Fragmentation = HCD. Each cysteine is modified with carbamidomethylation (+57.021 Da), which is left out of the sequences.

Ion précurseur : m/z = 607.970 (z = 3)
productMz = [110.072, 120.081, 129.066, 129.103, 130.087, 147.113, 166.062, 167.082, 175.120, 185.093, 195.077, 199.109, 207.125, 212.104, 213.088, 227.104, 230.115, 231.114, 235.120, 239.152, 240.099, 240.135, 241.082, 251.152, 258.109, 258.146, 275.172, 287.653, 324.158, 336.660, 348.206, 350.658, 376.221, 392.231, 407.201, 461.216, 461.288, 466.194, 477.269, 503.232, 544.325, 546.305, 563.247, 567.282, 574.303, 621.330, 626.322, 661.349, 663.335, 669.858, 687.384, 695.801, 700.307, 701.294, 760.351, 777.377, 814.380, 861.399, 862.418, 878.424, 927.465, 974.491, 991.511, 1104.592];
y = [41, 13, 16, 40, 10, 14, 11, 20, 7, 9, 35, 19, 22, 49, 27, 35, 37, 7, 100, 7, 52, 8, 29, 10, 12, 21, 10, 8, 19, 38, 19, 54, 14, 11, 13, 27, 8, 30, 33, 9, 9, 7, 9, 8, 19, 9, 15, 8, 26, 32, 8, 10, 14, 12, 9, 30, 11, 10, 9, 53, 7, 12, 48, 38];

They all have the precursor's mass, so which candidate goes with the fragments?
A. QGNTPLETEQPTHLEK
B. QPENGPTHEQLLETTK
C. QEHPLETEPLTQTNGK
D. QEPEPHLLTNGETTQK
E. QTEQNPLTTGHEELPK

D, which is QEPEPHLLTNGETTQK. Ion types: b and y; matched: 1 for A, 2 for B, 2 for C, 12 for D and 2 for E.

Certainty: firm
Interpreted peaks:
110.072  imm(H)
129.103  y1-H2O
130.087  y1-NH3
147.113  y1
199.109  internal-EP-CO
207.125  internal-PH-CO
227.104  internal-EP
230.115  a2
235.120  internal-PH
240.099  b2-H2O
241.082  b2-NH3
251.152  internal-HL
258.109  b2
258.146  y2-NH3
275.172  y2
324.158  internal-PEP
348.206  internal-PHL
350.658  b6-H2O++
376.221  y3
407.201  b7-H2O++
461.216  internal-PEPH
461.288  internal-PHLL
466.194  b4-H2O
477.269  y4
563.247  b5-H2O
574.303  internal-PEPHL
621.330  y11++
661.349  y12-NH3++
663.335  y6
669.858  y12++
687.384  internal-PEPHLL
700.307  b6-H2O
701.294  b6-NH3
760.351  y7-NH3
777.377  y7
814.380  b7-NH3
861.399  y8-NH3
878.424  y8
927.465  b8-NH3
974.491  y9-NH3
991.511  y9
1104.592  y10